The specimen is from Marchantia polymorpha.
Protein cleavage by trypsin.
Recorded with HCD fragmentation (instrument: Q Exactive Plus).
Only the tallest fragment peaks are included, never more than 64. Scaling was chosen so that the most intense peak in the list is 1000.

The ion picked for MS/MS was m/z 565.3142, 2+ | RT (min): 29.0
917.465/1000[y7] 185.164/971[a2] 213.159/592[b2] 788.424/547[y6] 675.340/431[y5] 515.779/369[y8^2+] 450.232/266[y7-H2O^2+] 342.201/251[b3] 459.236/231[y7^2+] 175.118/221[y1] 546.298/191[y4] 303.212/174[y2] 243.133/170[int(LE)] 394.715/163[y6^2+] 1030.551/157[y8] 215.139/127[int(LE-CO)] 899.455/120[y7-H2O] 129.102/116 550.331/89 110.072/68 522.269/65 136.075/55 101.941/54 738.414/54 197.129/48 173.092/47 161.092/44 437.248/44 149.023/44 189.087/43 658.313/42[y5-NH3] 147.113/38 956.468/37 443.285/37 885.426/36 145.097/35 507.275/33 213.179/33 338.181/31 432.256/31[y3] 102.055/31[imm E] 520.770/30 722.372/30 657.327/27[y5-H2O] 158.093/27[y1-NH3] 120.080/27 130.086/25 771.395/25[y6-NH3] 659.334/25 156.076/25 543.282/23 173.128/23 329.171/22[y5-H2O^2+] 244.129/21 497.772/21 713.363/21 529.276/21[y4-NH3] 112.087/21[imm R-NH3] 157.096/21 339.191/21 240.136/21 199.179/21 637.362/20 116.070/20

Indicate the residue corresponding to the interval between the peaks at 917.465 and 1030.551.
The observed gap, 113.086, agrees with the residue mass of leucine or isoleucine (L/I), 113.084.

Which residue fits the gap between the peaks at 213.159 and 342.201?
A gap of 129.042 fits glutamate (E), residue mass 129.043.

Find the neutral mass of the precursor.
Multiplying (m/z − 1.00728) by 2 gives a neutral mass of 1128.614 Da.

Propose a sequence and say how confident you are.
- VLEIENEKR (prob. 99%)